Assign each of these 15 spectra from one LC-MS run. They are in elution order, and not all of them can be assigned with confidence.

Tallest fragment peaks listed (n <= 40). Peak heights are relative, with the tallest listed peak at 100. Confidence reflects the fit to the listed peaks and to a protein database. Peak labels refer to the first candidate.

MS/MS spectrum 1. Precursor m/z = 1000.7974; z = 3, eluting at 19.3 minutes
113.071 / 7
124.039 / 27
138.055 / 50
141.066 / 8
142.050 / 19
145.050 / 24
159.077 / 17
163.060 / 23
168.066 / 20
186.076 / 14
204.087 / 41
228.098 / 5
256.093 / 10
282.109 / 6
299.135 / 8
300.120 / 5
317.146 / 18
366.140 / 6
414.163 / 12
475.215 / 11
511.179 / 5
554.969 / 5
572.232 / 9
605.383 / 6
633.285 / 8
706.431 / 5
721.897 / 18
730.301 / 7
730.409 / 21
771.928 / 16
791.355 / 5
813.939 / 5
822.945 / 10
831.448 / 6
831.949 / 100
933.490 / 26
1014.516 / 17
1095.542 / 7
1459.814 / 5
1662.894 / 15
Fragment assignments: 605.383 [y3 +TQK[TMT6plex]] | 706.431 [y4 +T] | 138.055 [oxonium HexNAc fragment] | 168.066 [oxonium HexNAc-2H2O] | 186.076 [oxonium HexNAc-H2O] | 204.087 [oxonium HexNAc] | 366.140 [oxonium HexHexNAc] | 554.969 [Y1^3] | 730.409 [Y0^2] | 831.949 [Y1^2] | 933.490 [Y2^2] | 1014.516 [Y3^2] | 1095.542 [Y4^2] | 1459.814 [Y0] | 1662.894 [Y1]
Candidate peptides:
1) [TMT6plex]-C[Carbamidomethyl]LNHTTQK[TMT6plex] carrying about 1541 Da of N-glycan of unsettled composition: 0.90

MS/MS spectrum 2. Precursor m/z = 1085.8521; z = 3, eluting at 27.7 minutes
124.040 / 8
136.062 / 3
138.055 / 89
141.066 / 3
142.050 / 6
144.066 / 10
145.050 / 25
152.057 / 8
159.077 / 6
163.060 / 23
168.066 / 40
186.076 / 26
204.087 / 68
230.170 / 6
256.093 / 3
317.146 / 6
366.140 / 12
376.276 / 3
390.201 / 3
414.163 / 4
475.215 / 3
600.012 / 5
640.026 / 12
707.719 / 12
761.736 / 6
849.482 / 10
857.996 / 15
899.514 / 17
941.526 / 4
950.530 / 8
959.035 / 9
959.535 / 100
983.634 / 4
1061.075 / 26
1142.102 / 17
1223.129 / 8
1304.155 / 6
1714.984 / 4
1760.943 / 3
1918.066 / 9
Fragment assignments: 376.276 [y1 +K[TMT6plex]] | 983.634 [y4 +SYK[TMT6plex]] | 390.201 [b1 +[TMT6plex]-C[Carbamidomethyl]] | 138.055 [oxonium HexNAc fragment] | 144.066 [oxonium HexNAc fragment] | 168.066 [oxonium HexNAc-2H2O] | 186.076 [oxonium HexNAc-H2O] | 204.087 [oxonium HexNAc] | 366.140 [oxonium HexHexNAc] | 640.026 [Y1^3] | 707.719 [Y2^3] | 761.736 [Y3^3] | 857.996 [Y0^2] | 959.535 [Y1^2] | 1061.075 [Y2^2] | 1142.102 [Y3^2] | 1223.129 [Y4^2] | 1304.155 [Y5^2] | 1714.984 [Y0] | 1918.066 [Y1] | 230.170 [cleaved tag]
Candidate peptides:
1) [TMT6plex]-C[Carbamidomethyl]VNESYK[TMT6plex]K[TMT6plex] plus an N-glycan near 1541 Da; its composition is open: 0.90

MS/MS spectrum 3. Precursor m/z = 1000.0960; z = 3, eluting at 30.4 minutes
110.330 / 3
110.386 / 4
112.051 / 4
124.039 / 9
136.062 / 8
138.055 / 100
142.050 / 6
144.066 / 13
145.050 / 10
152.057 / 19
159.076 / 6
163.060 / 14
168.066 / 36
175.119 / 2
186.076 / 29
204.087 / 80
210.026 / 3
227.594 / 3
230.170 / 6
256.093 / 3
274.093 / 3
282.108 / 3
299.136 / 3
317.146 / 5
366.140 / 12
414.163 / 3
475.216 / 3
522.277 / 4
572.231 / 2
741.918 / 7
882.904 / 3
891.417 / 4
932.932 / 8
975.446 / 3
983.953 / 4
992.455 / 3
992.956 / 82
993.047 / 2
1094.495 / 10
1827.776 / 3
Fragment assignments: no ion series assigned
Candidate peptides: no reliable match

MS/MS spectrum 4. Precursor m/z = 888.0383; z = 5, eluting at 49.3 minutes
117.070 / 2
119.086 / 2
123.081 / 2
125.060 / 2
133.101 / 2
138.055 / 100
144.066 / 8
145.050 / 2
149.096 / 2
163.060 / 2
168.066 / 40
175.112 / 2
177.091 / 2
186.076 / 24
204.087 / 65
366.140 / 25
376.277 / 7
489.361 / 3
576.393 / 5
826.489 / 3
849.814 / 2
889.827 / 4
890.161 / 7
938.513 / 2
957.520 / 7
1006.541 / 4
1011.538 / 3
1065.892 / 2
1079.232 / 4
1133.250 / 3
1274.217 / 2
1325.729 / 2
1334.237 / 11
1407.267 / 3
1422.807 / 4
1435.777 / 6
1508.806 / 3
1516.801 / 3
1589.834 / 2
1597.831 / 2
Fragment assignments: 376.277 [y1 +K[TMT6plex]] | 489.361 [y2 +L] | 576.393 [y3 +S] | 826.489 [y5 +SY] | 1422.807 [y11] | 138.055 [oxonium HexNAc fragment] | 144.066 [oxonium HexNAc fragment] | 168.066 [oxonium HexNAc-2H2O] | 186.076 [oxonium HexNAc-H2O] | 204.087 [oxonium HexNAc] | 366.140 [oxonium HexHexNAc] | 889.827 [Y1^3] | 938.513 [Y1+Fuc^3] | 957.520 [Y2^3] | 1011.538 [Y3^3] | 1334.237 [Y1^2] | 1407.267 [Y1+Fuc^2] | 1435.777 [Y2^2] | 1508.806 [Y2+Fuc^2] | 1516.801 [Y3^2] | 1597.831 [Y4^2] | 890.161 [Y1^3 13C]
Candidate peptides:
1) [TMT6plex]-VGNVTARDPEGLTVSYSLK[TMT6plex], glycosylated (about 1972 Da of glycan, composition uncertain): 0.90

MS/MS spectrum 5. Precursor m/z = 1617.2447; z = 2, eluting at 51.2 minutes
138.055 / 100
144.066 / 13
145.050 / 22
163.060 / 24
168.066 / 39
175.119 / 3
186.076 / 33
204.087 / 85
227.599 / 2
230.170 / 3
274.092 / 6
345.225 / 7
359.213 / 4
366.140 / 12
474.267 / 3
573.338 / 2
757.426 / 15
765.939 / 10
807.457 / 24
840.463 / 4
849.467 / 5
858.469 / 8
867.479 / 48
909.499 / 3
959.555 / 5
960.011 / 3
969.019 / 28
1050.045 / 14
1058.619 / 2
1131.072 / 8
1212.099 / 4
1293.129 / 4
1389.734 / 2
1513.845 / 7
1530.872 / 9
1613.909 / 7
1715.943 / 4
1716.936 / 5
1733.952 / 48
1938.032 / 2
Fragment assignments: 175.119 [y1 +R] | 345.225 [y3 +LG] | 474.267 [y4 +E] | 573.338 [y5 +V] | 959.555 [y9] | 1058.619 [y10 +V] | 359.213 [b1 +[TMT6plex]-E] | 138.055 [oxonium HexNAc fragment] | 144.066 [oxonium HexNAc fragment] | 168.066 [oxonium HexNAc-2H2O] | 186.076 [oxonium HexNAc-H2O] | 204.087 [oxonium HexNAc] | 366.140 [oxonium HexHexNAc] | 765.939 [Y0^2] | 867.479 [Y1^2] | 969.019 [Y2^2] | 1050.045 [Y3^2] | 1131.072 [Y4^2] | 1212.099 [Y5^2] | 1530.872 [Y0] | 1733.952 [Y1] | 230.170 [cleaved tag]
Candidate peptides:
1) [TMT6plex]-ENVTATLVELGR, glycosylated (about 1703 Da of glycan, composition uncertain): 0.90

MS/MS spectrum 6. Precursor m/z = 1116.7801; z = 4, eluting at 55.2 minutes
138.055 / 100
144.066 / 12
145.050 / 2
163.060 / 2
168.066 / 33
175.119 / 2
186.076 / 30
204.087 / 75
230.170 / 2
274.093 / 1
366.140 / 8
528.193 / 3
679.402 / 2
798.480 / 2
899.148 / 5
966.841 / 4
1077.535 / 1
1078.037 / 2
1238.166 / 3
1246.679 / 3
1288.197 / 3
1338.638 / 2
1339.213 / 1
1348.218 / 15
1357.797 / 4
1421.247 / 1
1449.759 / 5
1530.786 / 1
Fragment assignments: no ion series assigned
Candidate peptides: no confident match

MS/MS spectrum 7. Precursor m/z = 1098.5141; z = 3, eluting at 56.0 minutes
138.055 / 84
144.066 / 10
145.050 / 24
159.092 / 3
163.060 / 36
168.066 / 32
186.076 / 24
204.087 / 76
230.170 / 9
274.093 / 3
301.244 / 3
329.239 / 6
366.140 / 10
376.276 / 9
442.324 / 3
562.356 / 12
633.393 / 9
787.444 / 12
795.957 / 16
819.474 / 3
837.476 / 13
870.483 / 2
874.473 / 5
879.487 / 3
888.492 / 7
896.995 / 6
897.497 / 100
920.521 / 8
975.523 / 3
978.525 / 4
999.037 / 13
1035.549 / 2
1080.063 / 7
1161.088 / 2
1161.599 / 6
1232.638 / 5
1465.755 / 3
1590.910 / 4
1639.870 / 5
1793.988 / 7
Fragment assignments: 376.276 [y1 +K[TMT6plex]] | 562.356 [y2 +W] | 633.393 [y3 +A] | 819.474 [y4 +W] | 920.521 [y5 +T] | 1035.549 [y6 +D] | 329.239 [b1 +[TMT6plex]-V] | 442.324 [b2 +I] | 301.244 [a1] | 138.055 [oxonium HexNAc fragment] | 144.066 [oxonium HexNAc fragment] | 168.066 [oxonium HexNAc-2H2O] | 186.076 [oxonium HexNAc-H2O] | 204.087 [oxonium HexNAc] | 366.140 [oxonium HexHexNAc] | 795.957 [Y0^2] | 897.497 [Y1^2] | 999.037 [Y2^2] | 1080.063 [Y3^2] | 1161.088 [Y4^2] | 1590.910 [Y0] | 1793.988 [Y1] | 159.092 [immonium W] | 230.170 [cleaved tag] | 1161.599 [Y4^2 13C]
Candidate peptides:
1) [TMT6plex]-VINDTWAWK[TMT6plex] with an N-glycan of about 1703 Da, composition not settled: 0.90

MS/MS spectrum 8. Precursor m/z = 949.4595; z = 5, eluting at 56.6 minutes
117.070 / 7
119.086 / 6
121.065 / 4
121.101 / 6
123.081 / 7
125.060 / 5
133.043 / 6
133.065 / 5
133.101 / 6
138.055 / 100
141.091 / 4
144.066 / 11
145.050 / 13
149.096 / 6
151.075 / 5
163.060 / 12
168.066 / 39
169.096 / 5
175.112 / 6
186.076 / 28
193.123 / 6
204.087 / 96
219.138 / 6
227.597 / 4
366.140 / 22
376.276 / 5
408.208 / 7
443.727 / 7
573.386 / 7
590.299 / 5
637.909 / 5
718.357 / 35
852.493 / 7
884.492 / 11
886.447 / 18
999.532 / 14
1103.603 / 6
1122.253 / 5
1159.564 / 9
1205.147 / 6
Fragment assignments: no ion series assigned
Candidate peptides: no reliable match

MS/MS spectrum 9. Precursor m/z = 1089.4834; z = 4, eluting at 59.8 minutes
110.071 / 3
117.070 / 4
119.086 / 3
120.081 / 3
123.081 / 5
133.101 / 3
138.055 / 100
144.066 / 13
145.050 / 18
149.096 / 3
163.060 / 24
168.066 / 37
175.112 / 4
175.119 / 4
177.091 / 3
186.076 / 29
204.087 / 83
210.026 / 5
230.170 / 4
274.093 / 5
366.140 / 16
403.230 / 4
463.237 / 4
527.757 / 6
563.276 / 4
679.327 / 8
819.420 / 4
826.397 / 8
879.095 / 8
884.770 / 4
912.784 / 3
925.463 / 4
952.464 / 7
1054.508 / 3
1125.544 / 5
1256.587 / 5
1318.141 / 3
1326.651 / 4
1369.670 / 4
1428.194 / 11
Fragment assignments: 175.119 [y1 +R] | 403.230 [y3 +VE] | 819.420 [y7] | 679.327 [b4] | 826.397 [b5 +F] | 925.463 [b6 +V] | 1054.508 [b7 +E] | 1125.544 [b8 +A] | 1256.587 [b9 +M] | 1369.670 [b10 +I] | 138.055 [oxonium HexNAc fragment] | 144.066 [oxonium HexNAc fragment] | 168.066 [oxonium HexNAc-2H2O] | 186.076 [oxonium HexNAc-H2O] | 204.087 [oxonium HexNAc] | 366.140 [oxonium HexHexNAc] | 884.770 [Y0^3] | 952.464 [Y1^3] | 1326.651 [Y0^2] | 1428.194 [Y1^2] | 110.071 [immonium H] | 120.081 [immonium F] | 230.170 [cleaved tag]
Candidate peptides:
1) [TMT6plex]-GNYDFVEAMIVNNHTSLDVER, glycosylated (about 1703 Da of glycan, composition uncertain): 0.90

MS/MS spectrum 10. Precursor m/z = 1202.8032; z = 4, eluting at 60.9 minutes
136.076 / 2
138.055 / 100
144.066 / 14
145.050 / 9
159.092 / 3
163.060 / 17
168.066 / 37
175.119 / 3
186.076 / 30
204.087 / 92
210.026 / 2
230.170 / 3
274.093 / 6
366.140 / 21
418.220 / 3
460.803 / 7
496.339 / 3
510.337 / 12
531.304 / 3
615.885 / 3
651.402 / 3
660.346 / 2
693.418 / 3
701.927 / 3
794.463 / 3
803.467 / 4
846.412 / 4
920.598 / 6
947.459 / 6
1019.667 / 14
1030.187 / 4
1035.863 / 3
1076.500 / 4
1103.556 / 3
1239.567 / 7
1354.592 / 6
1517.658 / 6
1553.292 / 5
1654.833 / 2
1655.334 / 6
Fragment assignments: 175.119 [y1 +R] | 418.220 [y3 +GW] | 531.304 [y4 +L] | 660.346 [y5 +E] | 846.412 [y7 +GE] | 947.459 [y8 +T] | 1076.500 [y9 +E] | 1239.567 [y10 +Y] | 1354.592 [y11 +D] | 1517.658 [y12 +Y] | 920.598 [b4] | 460.803 [b4^2] | 1019.667 [b5 +V] | 510.337 [b5^2] | 615.885 [b7^2 +PN] | 651.402 [b8^2 +A] | 701.927 [b9^2 +T] | 693.418 [b9-NH3^2] | 138.055 [oxonium HexNAc fragment] | 144.066 [oxonium HexNAc fragment] | 168.066 [oxonium HexNAc-2H2O] | 186.076 [oxonium HexNAc-H2O] | 204.087 [oxonium HexNAc] | 366.140 [oxonium HexHexNAc] | 1035.863 [Y0^3] | 1103.556 [Y1^3] | 1553.292 [Y0^2] | 1654.833 [Y1^2] | 136.076 [immonium Y] | 159.092 [immonium W] | 230.170 [cleaved tag] | 1655.334 [Y1^2 13C]
Candidate peptides:
1) [TMT6plex]-VK[TMT6plex]AYVPNATWYDYETGEELGWR plus an N-glycan near 1703 Da; its composition is open: 0.90

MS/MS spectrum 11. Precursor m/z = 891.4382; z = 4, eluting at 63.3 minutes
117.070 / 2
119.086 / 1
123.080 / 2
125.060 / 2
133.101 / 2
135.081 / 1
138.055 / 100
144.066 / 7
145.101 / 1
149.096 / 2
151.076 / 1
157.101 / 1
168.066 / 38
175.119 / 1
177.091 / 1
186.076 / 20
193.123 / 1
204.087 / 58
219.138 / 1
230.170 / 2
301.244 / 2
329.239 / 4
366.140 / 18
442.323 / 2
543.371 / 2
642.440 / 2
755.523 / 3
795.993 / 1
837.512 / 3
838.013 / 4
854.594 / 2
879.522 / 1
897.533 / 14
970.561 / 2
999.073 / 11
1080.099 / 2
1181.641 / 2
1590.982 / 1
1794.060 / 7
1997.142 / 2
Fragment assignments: 175.119 [y1 +R] | 329.239 [b1 +[TMT6plex]-V] | 442.323 [b2 +I] | 543.371 [b3 +T] | 642.440 [b4 +V] | 755.523 [b5 +L] | 854.594 [b6 +V] | 301.244 [a1] | 138.055 [oxonium HexNAc fragment] | 144.066 [oxonium HexNAc fragment] | 168.066 [oxonium HexNAc-2H2O] | 186.076 [oxonium HexNAc-H2O] | 204.087 [oxonium HexNAc] | 366.140 [oxonium HexHexNAc] | 795.993 [Y0^2] | 897.533 [Y1^2] | 970.561 [Y1+Fuc^2] | 999.073 [Y2^2] | 1080.099 [Y3^2] | 1590.982 [Y0] | 1794.060 [Y1] | 1997.142 [Y2] | 230.170 [cleaved tag]
Candidate peptides:
1) [TMT6plex]-VITVLVANYTLR carrying about 1972 Da of N-glycan of unsettled composition: 0.90

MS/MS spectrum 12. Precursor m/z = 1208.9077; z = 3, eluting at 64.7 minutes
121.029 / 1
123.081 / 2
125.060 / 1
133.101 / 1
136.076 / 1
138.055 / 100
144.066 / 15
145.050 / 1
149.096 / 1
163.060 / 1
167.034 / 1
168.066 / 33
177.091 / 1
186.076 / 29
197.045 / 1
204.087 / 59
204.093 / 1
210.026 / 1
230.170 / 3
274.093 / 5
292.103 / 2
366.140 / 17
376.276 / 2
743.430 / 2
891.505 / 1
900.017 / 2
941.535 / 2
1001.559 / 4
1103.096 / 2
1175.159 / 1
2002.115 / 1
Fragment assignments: no ion series assigned
Candidate peptides: unknown

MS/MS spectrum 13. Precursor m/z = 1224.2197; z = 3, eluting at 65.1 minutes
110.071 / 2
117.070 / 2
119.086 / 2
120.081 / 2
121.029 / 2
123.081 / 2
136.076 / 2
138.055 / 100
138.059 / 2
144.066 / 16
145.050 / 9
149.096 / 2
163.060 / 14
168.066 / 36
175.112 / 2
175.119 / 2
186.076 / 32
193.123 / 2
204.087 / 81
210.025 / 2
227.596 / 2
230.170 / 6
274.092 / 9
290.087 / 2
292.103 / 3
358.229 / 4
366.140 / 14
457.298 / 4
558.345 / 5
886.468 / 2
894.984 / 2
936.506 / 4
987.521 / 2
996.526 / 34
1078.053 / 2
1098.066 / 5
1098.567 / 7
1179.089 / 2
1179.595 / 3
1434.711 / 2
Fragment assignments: 175.119 [y1 +R] | 358.229 [b1 +[TMT6plex]-Q] | 457.298 [b2 +V] | 558.345 [b3 +T] | 138.055 [oxonium HexNAc fragment] | 144.066 [oxonium HexNAc fragment] | 168.066 [oxonium HexNAc-2H2O] | 186.076 [oxonium HexNAc-H2O] | 204.087 [oxonium HexNAc] | 274.092 [oxonium NeuAc-H2O] | 292.103 [oxonium NeuAc] | 366.140 [oxonium HexHexNAc] | 894.984 [Y0^2] | 996.526 [Y1^2] | 1098.066 [Y2^2] | 1179.089 [Y3^2] | 120.081 [immonium F] | 136.076 [immonium Y] | 230.170 [cleaved tag] | 1098.567 [Y2^2 13C] | 1179.595 [Y3^2 13C]
Candidate peptides:
1) [TMT6plex]-QVTPLFFYFQNR plus an N-glycan near 1882 Da; its composition is open: 0.90

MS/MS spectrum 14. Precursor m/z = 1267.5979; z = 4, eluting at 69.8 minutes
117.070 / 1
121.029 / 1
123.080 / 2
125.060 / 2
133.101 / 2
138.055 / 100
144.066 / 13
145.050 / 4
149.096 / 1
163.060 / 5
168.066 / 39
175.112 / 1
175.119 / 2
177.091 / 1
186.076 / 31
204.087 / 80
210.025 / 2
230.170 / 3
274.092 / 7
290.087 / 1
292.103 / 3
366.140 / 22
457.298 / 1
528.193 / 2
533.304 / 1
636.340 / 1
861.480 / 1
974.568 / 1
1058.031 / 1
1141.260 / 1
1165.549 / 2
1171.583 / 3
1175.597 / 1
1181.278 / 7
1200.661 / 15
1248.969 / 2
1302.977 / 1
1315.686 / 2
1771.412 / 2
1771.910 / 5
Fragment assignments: 175.119 [y1 +R] | 533.304 [y5] | 861.480 [y8 +TNI] | 974.568 [y9 +L] | 1200.661 [y11 +PE] | 1315.686 [y12 +D] | 636.340 [b3 +[TMT6plex]-VC[Carbamidomethyl]F] | 138.055 [oxonium HexNAc fragment] | 144.066 [oxonium HexNAc fragment] | 168.066 [oxonium HexNAc-2H2O] | 186.076 [oxonium HexNAc-H2O] | 204.087 [oxonium HexNAc] | 366.140 [oxonium HexHexNAc] | 528.193 [oxonium Hex2HexNAc] | 1181.278 [Y1^3] | 1248.969 [Y2^3] | 1302.977 [Y3^3] | 1771.412 [Y1^2] | 230.170 [cleaved tag] | 1771.910 [Y1^2 13C]
Candidate peptides:
1) [TMT6plex]-VC[Carbamidomethyl]FPNK[TMT6plex]TATC[Carbamidomethyl]WSLDPELTNILASSR carrying about 1728 Da of N-glycan of unsettled composition, taking the precursor as the M+1 isotope peak: 0.90

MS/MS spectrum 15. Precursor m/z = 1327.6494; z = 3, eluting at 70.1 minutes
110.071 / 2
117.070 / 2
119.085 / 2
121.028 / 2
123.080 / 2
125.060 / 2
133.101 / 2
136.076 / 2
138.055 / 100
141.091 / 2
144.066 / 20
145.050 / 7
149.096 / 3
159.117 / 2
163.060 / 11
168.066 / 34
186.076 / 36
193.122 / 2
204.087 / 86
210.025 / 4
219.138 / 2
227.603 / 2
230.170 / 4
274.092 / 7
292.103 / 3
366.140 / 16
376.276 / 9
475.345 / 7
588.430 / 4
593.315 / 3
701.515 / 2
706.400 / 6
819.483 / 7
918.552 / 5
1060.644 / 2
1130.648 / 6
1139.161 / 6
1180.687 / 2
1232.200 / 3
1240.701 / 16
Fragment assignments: 376.276 [y1 +K[TMT6plex]] | 475.345 [y2 +V] | 588.430 [y3 +L] | 701.515 [y4 +L] | 1060.644 [y7 +TEE] | 593.315 [b3 +[TMT6plex]-FSE] | 706.400 [b4 +L] | 819.483 [b5 +I] | 918.552 [b6 +V] | 138.055 [oxonium HexNAc fragment] | 144.066 [oxonium HexNAc fragment] | 168.066 [oxonium HexNAc-2H2O] | 186.076 [oxonium HexNAc-H2O] | 204.087 [oxonium HexNAc] | 366.140 [oxonium HexHexNAc] | 1139.161 [Y0^2] | 1240.701 [Y1^2] | 230.170 [cleaved tag]
Candidate peptides:
1) [TMT6plex]-FSELIVNNATEELLVK[TMT6plex] plus an N-glycan near 1703 Da; its composition is open, taking the precursor as the M+1 isotope peak: 0.90

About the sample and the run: Organism of origin: Mus musculus. RIPA lysis, acetone precipitation, reduction/alkylation, trypsin digestion, TMT11plex labelling per tissue (5 male, 5 female, pooled reference), ZIC-HILIC glycopeptide enrichment; nanoLC on Aurora column, Orbitrap Exploris 240, positive DDA, stepped HCD for glycopeptides. The sample: strain: C57BL/6N; material: small intestine; extract: glycopeptide enriched (ZIC-HILIC); sex: 5 male and 5 female mice plus pooled reference in one TMT set. Digestion: trypsin. Acquired on Orbitrap Exploris 240 with HCD.